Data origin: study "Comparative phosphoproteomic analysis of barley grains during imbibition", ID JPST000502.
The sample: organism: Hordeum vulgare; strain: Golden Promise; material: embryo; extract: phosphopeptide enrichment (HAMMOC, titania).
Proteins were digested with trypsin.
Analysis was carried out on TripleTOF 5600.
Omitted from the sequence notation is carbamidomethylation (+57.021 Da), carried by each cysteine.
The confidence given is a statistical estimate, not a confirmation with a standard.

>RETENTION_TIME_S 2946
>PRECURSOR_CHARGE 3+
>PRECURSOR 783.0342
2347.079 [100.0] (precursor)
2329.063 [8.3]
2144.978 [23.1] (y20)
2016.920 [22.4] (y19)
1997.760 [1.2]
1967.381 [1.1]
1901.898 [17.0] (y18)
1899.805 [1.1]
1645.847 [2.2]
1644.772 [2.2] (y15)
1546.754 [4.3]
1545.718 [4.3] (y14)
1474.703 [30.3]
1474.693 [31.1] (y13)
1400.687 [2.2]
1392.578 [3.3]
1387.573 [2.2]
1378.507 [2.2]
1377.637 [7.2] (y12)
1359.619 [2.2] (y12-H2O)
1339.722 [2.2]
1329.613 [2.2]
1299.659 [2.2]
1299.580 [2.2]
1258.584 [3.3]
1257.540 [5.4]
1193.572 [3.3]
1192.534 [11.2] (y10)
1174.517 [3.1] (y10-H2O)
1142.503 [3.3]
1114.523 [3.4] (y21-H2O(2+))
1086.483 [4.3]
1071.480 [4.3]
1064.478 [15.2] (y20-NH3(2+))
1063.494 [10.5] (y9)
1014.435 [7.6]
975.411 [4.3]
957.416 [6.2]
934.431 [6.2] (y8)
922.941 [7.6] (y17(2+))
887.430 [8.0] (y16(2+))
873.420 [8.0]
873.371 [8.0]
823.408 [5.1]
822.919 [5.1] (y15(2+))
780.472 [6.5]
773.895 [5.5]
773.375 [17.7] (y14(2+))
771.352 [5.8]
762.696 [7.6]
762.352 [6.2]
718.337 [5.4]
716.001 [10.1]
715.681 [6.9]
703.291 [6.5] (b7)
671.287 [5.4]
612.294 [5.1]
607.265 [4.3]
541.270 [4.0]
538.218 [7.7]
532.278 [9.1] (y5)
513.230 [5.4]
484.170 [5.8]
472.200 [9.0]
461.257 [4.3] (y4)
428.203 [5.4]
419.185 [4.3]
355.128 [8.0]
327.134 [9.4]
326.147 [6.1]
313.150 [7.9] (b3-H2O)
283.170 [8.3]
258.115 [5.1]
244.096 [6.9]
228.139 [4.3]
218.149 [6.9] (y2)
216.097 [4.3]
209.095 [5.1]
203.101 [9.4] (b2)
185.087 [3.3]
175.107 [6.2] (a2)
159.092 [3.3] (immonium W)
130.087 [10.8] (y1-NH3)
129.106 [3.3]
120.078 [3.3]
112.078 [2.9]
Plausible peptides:
* TTQDGAEVAPGKEEESWAGWAK	99%
Modifications: none; Explained intensity: 54%; Observed mass: 2346.081 Da